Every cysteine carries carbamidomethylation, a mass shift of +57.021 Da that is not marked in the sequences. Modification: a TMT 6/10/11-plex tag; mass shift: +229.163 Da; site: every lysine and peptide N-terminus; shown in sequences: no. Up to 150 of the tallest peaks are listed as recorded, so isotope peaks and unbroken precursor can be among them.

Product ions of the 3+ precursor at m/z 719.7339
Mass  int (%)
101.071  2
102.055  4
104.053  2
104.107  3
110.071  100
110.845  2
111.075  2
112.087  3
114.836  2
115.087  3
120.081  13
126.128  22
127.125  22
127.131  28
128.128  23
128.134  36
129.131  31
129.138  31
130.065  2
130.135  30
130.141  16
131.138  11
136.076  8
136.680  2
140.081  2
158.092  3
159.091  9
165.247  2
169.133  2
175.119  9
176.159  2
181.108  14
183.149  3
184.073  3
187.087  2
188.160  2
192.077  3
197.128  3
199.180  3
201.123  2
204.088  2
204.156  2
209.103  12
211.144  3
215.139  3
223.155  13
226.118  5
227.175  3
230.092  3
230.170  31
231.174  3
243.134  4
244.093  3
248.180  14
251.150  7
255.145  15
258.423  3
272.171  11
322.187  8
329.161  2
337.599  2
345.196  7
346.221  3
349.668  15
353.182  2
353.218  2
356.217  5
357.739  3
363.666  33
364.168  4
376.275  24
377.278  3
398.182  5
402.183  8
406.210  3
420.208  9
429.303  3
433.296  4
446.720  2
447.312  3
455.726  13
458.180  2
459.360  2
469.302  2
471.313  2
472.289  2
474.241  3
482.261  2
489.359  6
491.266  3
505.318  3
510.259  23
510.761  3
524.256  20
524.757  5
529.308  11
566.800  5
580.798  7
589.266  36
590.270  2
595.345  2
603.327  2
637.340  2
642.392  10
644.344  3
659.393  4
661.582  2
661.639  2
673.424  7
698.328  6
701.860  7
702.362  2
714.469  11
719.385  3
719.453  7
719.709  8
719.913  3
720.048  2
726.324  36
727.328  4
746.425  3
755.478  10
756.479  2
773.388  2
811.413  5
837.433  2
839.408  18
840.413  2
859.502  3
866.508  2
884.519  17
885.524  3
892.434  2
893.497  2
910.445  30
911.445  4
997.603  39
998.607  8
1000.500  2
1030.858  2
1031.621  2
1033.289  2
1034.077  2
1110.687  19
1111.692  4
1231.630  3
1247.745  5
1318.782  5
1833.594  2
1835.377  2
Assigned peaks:
| m/z | ion |
|---|---|
| 102.055 | imm E |
| 110.071 | imm H |
| 111.075 | imm H isotope |
| 112.087 | imm R-17 |
| 126.128 | reporter |
| 127.125 | reporter |
| 127.131 | reporter |
| 128.128 | reporter |
| 128.134 | reporter |
| 129.131 | reporter |
| 129.138 | reporter |
| 130.135 | reporter |
| 130.141 | reporter |
| 131.138 | reporter |
| 158.092 | y1-17 |
| 175.119 | y1 |
| 181.108 | int. AH-28 |
| 183.149 | int. IP-28 |
| 199.180 | int. II-28 |
| 201.123 | int. SI |
| 209.103 | int. AH |
| 211.144 | int. IP |
| 215.139 | int. IE-28 |
| 223.155 | int. HI-28 |
| 227.175 | int. II |
| 230.170 | whole tag |
| 231.174 | whole tag isotope |
| 243.134 | int. IE |
| 251.150 | int. HI |
| 255.145 | y2-17 |
| 272.171 | y2 |
| 322.187 | int. HIA |
| 345.196 | b1 |
| 356.217 | int. IIE |
| 363.666 | b4^2 |
| 364.168 | b4^2 isotope |
| 420.208 | b5^2 |
| 446.720 | b6-18^2 |
| 455.726 | b6^2 |
| 469.302 | int. IIEL |
| 472.289 | y4 |
| 474.241 | b2 |
| 524.256 | b7^2 |
| 524.757 | b7^2 isotope |
| 529.308 | y5 |
| 580.798 | b8^2 |
| 589.266 | b3 |
| 590.270 | b3 isotope |
| 637.340 | b9^2 |
| 642.392 | y6 |
| 698.328 | a4 |
| 701.860 | b10^2 |
| 702.362 | b10^2 isotope |
| 726.324 | b4 |
| 727.328 | b4 isotope |
| 755.478 | y7 |
| 756.479 | y7 isotope |
| 811.413 | a5 |
| 839.408 | b5 |
| 840.413 | b5 isotope |
| 866.508 | y8-18 |
| 884.519 | y8 |
| 885.524 | y8 isotope |
| 892.434 | b6-18 |
| 910.445 | b6 |
| 911.445 | b6 isotope |
| 997.603 | y9 |
| 998.607 | y9 isotope |
| 1110.687 | y10 |
| 1111.692 | y10 isotope |
| 1247.745 | y11 |
| 1318.782 | y12 |
Call: DEDHIAHIIELLGSIPR
Est. probability: 0.99
Modified residues: only the fixed ones | Molecular formula: C93[13C]4H158N25[15N]O29 | Theoretical neutral mass: 2156.1793 Da | Matched intensity: 74% | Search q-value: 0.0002 | Taxon: Mus musculus | Precursor neutral mass: 2156.180 Da | Stretches of unproven order: S14-I15

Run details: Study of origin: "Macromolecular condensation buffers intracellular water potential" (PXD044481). Sample species: Mus musculus. Primary mouse lung fibroblasts were adapted for two weeks to different temperatures and medium osmolarities to study proteome and phosphoproteome adaptation to changes in water potential. Ten samples (five conditions in duplicate) were TMT-labelled, pooled and fractionated. Protease for the digest: trypsin. MS/MS on Q Exactive, fragmentation by HCD.